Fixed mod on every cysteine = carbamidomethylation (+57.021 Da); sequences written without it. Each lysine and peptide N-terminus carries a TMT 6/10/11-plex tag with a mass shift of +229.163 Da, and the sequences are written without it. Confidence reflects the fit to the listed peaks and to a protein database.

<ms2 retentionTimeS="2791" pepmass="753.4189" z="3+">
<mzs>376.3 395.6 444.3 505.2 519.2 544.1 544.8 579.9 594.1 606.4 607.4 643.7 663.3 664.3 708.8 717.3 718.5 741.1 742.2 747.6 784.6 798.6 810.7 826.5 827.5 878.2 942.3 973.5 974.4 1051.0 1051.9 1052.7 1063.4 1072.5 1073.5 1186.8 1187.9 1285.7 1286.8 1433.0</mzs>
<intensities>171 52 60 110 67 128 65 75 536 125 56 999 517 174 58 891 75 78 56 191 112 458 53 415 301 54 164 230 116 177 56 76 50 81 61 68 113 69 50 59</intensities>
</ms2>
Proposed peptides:
1) SSDRDLLAVVFYGTEK - high
PTMs: only the fixed ones; Formula: C96[13C]8H166N22[15N]2O31; Calculated monoisotopic mass: 2257.2360 Da; Precursor error: -0.5 ppm; Matched intensity: 80%; Source protein: X-ray repair cross-complementing protein 6 (XRCC6, P12956); Position in protein: 77-92; Species: Homo sapiens
Identified fragments: 376.3 [y1], 395.6 [b5^2], 505.2 [y2], 519.2 [b3], 544.1 [b8^2], 594.1 [b9^2], 606.4 [y3], 607.4 [y3 iso1], 643.7 [b10^2], 663.3 [y4], 664.3 [y4 iso1], 717.3 [b11^2], 747.6 [parent-18^3], 798.6 [b12^2], 826.5 [y5], 942.3 [b15^2], 973.5 [y6], 974.4 [y6 iso1], 1072.5 [y7], 1073.5 [y7 iso1], 1186.8 [b9], 1285.7 [b10], 1286.8 [b10 iso1], 1433.0 [b11]

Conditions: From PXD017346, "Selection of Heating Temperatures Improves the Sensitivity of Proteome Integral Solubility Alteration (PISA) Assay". Origin (species): Homo sapiens. Conditions of this sample: material: cell line lysate. Protease: trypsin. The spectra come from Orbitrap Fusion, and fragmentation was by CID. Low-resolution MS/MS; allow 0.5 m/z on fragment masses.